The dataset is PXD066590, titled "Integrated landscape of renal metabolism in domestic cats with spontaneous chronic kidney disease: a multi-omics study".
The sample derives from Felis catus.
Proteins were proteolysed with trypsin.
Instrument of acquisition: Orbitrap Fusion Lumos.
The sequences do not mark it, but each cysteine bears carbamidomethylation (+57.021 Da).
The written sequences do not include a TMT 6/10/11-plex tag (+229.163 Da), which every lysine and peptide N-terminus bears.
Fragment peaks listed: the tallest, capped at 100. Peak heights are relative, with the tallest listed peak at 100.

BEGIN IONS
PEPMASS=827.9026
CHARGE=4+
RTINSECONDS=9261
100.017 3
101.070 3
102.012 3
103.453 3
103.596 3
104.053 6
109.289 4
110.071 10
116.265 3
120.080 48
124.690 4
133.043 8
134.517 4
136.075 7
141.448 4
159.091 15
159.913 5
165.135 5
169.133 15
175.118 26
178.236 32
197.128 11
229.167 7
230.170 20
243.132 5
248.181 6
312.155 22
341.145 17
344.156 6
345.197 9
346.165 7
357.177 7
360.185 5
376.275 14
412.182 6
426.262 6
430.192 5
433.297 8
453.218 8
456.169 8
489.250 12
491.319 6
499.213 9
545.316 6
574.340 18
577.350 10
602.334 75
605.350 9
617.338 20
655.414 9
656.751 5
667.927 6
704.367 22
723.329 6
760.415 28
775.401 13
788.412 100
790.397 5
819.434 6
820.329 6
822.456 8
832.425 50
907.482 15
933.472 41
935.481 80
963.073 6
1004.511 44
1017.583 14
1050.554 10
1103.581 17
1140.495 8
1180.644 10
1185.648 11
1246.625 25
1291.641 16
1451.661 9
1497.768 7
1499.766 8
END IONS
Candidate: DSGLWFPVDPGADASLCGMVATGASGTNAVR
Conf.: confident
Could also be: none
Modified residues: only the fixed ones
Molecular formula: C139[13C]4H223N38[15N]O47S2
Calculated monoisotopic mass: 3307.5805 Da
Precursor error: +0.3 ppm
Species: Felis catus
Order not shown by the fragments: S2-G3, P7-D9, P10-L16, G18-M19, G26-V30
Peak assignments: {"104.05": "immonium M", "120.08": "immonium F", "133.04": "immonium C(cam)", "159.09": "immonium W", "169.13": "internal PV-CO", "175.12": "y1", "197.13": "internal PV", "230.17": "cleaved tag", "312.16": "internal PVD", "341.15": "internal DPGA", "344.16": "internal GTNA", "345.20": "b1", "412.18": "internal PGADA", "489.25": "b3", "499.21": "internal PGADAS", "574.34": "a4", "602.33": "b4", "617.34": "y6", "704.37": "y7", "760.42": "a5", "775.40": "y8", "788.41": "b5", "832.43": "y9", "907.48": "a6", "933.47": "y10", "935.48": "b6", "1004.51": "y11", "1103.58": "y12", "1246.63": "b9", "1291.64": "y14", "1451.66": "y15"}